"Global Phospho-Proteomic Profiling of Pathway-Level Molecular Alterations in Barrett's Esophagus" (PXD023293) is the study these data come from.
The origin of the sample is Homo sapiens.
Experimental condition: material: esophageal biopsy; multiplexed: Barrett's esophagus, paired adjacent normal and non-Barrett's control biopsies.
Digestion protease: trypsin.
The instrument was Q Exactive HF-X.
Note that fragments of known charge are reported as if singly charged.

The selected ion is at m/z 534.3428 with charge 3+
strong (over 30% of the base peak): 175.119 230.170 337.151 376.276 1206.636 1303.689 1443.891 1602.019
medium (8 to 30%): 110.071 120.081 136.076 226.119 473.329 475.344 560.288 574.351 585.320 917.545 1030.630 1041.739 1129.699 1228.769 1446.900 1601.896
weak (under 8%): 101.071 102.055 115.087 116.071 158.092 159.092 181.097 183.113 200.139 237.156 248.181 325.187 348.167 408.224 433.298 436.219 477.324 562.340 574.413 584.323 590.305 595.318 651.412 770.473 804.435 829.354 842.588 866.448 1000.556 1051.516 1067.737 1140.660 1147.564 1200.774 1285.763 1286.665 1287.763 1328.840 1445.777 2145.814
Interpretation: (tmt)-ASGDK(tmt)IVVVVR 99%
Mods: a TMT 6/10/11-plex tag on the N-terminus and a TMT 6/10/11-plex tag on K5; Error: -0.7 ppm; Bonds covered: 6 of 10; Protein: Syntenin-2 (SDCBP2, Q9H190); Organism: Homo sapiens; Observed mass: 1600.007 Da
Marked peaks:
158.092 y1-NH3
175.119 y1
230.170 intact tag
560.288 b4
917.545 b5
1030.630 b6
1041.739 y7
1129.699 b7
1200.774 a8
1228.769 b8